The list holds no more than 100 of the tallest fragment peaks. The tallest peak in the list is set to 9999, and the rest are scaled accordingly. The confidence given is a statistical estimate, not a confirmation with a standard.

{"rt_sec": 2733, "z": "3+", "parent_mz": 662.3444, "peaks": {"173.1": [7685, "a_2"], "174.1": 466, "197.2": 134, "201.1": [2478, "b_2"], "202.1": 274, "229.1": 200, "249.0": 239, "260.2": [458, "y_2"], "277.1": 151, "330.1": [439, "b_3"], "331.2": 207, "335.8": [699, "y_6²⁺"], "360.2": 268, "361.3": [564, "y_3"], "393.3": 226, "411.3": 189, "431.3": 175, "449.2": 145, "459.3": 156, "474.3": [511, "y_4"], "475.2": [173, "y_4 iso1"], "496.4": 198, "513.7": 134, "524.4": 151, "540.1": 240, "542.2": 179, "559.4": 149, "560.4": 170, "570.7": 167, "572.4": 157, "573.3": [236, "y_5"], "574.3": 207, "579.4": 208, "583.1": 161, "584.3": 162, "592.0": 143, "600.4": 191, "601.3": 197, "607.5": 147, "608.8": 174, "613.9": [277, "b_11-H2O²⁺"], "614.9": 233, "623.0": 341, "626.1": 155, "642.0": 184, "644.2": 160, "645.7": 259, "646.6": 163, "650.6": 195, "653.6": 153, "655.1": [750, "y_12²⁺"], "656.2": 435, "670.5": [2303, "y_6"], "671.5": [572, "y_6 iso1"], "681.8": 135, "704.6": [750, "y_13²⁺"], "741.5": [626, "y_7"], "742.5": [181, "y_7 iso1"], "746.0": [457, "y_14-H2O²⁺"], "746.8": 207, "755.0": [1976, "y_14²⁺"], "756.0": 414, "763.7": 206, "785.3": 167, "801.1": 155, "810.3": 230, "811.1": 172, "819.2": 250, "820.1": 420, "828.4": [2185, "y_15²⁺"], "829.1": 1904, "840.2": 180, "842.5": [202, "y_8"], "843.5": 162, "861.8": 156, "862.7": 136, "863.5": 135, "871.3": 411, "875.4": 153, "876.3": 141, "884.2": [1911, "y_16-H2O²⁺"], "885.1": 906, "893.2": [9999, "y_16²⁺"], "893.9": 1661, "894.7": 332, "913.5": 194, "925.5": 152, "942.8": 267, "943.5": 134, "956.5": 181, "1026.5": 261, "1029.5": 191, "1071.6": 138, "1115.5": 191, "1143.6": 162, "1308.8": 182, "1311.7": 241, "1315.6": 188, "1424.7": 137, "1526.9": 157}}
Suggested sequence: TVEFTVTNDNTAPVLTLK, carrying a sodium ion in place of a proton (+21.982 Da) at an undetermined site
Estimated probability: 0.90
From protein: SLH domain-containing protein (Ccel_3398, B8I1Q1)
Protein positions: 414-431
Protein's organism: Ruminiclostridium cellulolyticum
Neutral mass: 1984.011 Da

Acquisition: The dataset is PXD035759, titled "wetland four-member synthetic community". The sample: organism: Ruminiclostridium cellulolyticum + Desulfovibrio vulgaris + Methanospirillum hungatei + Methanosaeta concilii; strain: H10 + Hildenborough + JF-1 + GP6; material: cells (quad-culture cell pellet); medium: modified VM medium with 10 g/L cellulose. The protease used was trypsin. Fragmentation: HCD; instrument: LTQ Orbitrap Elite. Fragments were measured at unit resolution, so match them within 0.5 m/z.